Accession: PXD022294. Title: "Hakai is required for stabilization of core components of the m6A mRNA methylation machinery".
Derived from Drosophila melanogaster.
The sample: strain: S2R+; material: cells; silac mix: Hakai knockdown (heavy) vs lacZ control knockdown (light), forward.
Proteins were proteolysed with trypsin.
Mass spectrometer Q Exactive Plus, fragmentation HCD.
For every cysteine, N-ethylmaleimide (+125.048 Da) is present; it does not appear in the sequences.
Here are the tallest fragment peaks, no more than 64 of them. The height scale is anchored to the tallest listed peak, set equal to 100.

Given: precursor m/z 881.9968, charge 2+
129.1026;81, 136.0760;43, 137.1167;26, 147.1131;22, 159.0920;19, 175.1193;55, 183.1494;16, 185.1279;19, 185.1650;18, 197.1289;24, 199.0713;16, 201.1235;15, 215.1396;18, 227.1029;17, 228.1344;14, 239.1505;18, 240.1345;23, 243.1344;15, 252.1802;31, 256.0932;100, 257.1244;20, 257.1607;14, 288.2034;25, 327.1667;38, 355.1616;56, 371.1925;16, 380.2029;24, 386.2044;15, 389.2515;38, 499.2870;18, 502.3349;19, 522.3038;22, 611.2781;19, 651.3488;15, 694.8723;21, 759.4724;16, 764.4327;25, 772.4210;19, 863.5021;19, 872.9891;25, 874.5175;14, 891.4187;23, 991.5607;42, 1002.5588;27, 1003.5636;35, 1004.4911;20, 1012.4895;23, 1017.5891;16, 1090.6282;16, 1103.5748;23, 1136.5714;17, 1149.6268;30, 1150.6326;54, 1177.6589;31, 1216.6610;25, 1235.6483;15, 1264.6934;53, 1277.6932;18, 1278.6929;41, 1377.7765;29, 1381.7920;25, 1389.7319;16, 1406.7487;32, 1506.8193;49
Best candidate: KQELSSVQVLESFIR (prob. 90%)
Modified residues: none
Mass error: +9.4 ppm
Intensity explained: 31%
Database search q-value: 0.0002
From protein: LD05247p (Dmel\CG8839, Q7K2E1)
Location: 59-73
Annotation: 175.1193 y(1); 1264.6934 y(11); 1506.8193 y(13); 991.5607 y(8); 1177.6589 y(10); 1377.7765 y(12); 288.2034 y(2); 872.9891 precursor-H2O²⁺; 764.4327 y(6); 240.1345 b(2)-NH3; 522.3038 y(4); 863.5021 y(7); 772.4210 b(7); 239.1505 b(2)-H2O; 499.2870 b(4); 1090.6282 y(9); 371.1925 internal QEL; 386.2044 b(3); 651.3488 y(5); 257.1607 b(2)